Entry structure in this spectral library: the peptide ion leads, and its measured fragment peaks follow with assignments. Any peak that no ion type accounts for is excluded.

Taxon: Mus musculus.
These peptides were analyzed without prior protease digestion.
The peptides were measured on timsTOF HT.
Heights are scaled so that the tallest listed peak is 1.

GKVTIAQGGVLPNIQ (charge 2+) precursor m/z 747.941
BEGIN PEAKS
285.19 0.148 = b3
386.25 0.109 = b4
454.23 0.227 = y4-17
471.26 0.984 = y4
499.33 0.223 = b5
584.34 0.142 = y5
618.36 0.280 = b13^2+
665.89 0.116 = b14-18^2+
698.42 0.149 = b7
710.43 0.170 = y14-18^2+
911.53 0.209 = b10
1024.62 1.000 = b11
1121.67 0.129 = b12
END PEAKS
Estimated probability: 0.99